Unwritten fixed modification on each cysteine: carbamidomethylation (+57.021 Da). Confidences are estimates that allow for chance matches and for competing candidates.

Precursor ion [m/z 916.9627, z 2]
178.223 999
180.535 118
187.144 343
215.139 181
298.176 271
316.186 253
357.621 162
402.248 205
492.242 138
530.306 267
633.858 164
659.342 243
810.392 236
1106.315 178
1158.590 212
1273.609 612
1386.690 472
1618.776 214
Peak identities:
402.248 → y3 +LNR
530.306 → y4 +Q
659.342 → y5 +E
1158.590 → y8 +EQK[GG]
1273.609 → y9 +D
1386.690 → y10 +L
1618.776 → y12 +TM
215.139 → b2 +TI
316.186 → b3 +T
298.176 → b3-H2O
187.144 → a2
Peptide: TITMLDEQK[GG]EQLNR (secure, 99%)
PTMs: a diglycine remnant of ubiquitin on K9
Formula: C75H129N23O28S
Explained intensity: 62%
Backbone bonds with an ion: 8 of 13
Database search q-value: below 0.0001
Residues the ladder does not order: T1-I2, E7-K9, L12-R14

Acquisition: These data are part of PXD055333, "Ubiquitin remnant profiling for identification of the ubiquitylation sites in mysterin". organism=Homo sapiens. Recorded for this sample: strain: HEK293T; material: cells; extract: K-ε-GG ubiquitin remnant peptide enrichment. The peptides come from proteins digested with trypsin. Instrument = Orbitrap Fusion Lumos; fragmentation = HCD.